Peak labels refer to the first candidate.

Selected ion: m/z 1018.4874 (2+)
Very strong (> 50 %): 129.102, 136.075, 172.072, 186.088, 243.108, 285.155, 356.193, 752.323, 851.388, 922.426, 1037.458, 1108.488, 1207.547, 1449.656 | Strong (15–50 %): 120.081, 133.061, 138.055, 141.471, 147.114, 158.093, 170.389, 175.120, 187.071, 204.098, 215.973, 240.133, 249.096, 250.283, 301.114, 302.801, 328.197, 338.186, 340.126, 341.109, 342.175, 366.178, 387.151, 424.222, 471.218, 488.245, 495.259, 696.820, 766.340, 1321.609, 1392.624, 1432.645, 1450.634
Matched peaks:
- 133.061: y1+
- 204.098: y2+
- 488.245: y5+
- 387.151: b4+
- 752.323: b7+
- 851.388: b8+
- 922.426: b9+
- 1037.458: b10+
- 1108.488: b11+
- 1207.547: b12+
- 1321.609: b13+
- 1392.624: b14+
- 696.820: b14++
- 1449.656: b15+
- 186.088: y2-H2O+
- 187.071: y2-NH3+
- 301.114: y3-NH3+
- 471.218: y5-NH3+
- 1432.645: b15-NH3+
- 172.072: internal-GN
- 243.108: internal-NAG
- 285.155: internal-AVN
- 342.175: internal-VNAG
- 356.193: internal-AVNA
- 366.178: internal-VEH
Possible peptides: {"DGVDVEHVADAVNAGVLGNAN": 0.99}
PTMs: none; Chemical formula: C84H134N26O33; Protein match: Uncharacterized protein (AFUA_4G09310, Q4WPH8); Residues whose order the peaks leave open: D1-D4, V5-H7, L17-N19

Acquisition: Trypsin shaving of the conidial surface of four Aspergillus species (A. fumigatus, A. fischeri, A. oerlinghausenensis, A. lentulus) in resting and swollen (4 h germinated) conidia. The aim is to find surface proteins unique to A. fumigatus. Three biological replicates per species. Sample conditions: material: conidial surface peptides (trypsin shaving); medium: potato dextrose agar. For digestion, trypsin was used. Measured on Q Exactive HF.